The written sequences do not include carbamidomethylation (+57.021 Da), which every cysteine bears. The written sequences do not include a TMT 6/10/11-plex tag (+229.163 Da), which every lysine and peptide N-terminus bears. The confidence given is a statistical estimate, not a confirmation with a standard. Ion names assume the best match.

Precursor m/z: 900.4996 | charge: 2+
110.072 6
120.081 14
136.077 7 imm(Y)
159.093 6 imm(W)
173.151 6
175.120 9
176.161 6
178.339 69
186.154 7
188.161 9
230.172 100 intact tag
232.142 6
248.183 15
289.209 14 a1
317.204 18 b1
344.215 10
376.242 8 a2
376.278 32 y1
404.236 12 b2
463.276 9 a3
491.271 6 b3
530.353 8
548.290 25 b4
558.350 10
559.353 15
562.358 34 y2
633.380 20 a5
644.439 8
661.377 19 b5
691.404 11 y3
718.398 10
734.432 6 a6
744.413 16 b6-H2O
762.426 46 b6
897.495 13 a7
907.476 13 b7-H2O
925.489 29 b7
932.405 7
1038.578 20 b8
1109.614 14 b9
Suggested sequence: SSSGLTYIAEWK
Conf.: 0.99
Modified residues: only the fixed ones | Monoisotopic mass: 1798.9871 Da | Mass error: -1.4 ppm | Matched intensity: 69% | Cleavages seen: 11 of 11 | Measured neutral mass: 1798.985 Da

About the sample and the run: The study's record names Homo sapiens and Rattus norvegicus. Digested with trypsin. Acquisition details: instrument Orbitrap Fusion Lumos, fragmentation HCD.